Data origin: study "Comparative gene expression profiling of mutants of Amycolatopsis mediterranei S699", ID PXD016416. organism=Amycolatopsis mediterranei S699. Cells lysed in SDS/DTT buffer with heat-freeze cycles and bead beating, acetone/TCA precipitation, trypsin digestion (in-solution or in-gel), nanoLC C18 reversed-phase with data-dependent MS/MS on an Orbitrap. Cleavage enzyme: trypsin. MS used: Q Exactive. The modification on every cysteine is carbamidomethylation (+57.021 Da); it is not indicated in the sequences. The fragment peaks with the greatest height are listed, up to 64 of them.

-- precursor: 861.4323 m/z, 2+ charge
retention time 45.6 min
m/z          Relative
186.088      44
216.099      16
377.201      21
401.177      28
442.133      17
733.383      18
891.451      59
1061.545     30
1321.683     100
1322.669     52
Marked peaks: 186.09 (b2); 377.20 (y3); 401.18 (b4); 733.38 (y6); 891.45 (y8); 1061.55 (y10); 1321.68 (y12)
Possible sequences: {"ANNTPYGLSAGIWTEK": "90%"}
Modified residues: none; Elemental formula: C77H116N20O25; Calculated monoisotopic mass: 1720.8420 Da; Precursor error: +4.6 ppm; Bonds covered: 6 of 15; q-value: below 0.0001; Order taken from the database: A1-N2, N3-T4, P5-Y6, G7-L8, S9-A10, G11-W13, T14-K16